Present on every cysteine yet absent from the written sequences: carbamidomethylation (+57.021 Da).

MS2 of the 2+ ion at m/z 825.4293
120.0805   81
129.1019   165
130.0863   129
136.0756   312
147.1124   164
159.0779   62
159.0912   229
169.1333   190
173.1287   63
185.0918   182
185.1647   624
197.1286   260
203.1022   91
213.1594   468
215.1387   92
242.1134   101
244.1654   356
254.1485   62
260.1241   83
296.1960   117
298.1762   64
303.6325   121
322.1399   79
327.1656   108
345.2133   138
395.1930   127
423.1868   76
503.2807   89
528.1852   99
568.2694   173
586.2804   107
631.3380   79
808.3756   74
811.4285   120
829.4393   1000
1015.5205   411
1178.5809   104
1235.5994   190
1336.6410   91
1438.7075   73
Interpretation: VLTTGYWPTQSATPK
Chance of being right: 99%
Other candidates: -
Mods: none
Elemental formula: C76H116N18O23
Calculated monoisotopic mass: 1648.8461 Da
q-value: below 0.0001
Taxon: Homo sapiens
Precursor neutral mass: 1648.844 Da
Assigned peaks:
- y1-H2O, 129.1019
- y1-NH3, 130.0863
- Y immonium, 136.0756
- y1, 147.1124
- int TG, 159.0779
- W immonium, 159.0912
- int TT-H2O, 185.0918
- a2, 185.1647
- int LT-H2O, 197.1286
- int TT, 203.1022
- b2, 213.1594
- int LT, 215.1387
- int TTG-H2O, 242.1134
- y2, 244.1654
- int TTG, 260.1241
- b3-H2O, 296.1960
- int TGY, 322.1399
- int PTQ, 327.1656
- y3, 345.2133
- int TTGY, 423.1868
- y5, 503.2807
- int PTQSAT, 586.2804
- y6, 631.3380
- y8-H2O, 811.4285
- y8, 829.4393
- y9, 1015.5205
- y10, 1178.5809
- y11, 1235.5994
- y12, 1336.6410

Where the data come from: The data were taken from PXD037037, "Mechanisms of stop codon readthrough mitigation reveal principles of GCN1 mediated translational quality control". The study's record names Caenorhabditis elegans and Homo sapiens. Protease: trypsin. Mass spectrometer Q Exactive HF, fragmentation HCD.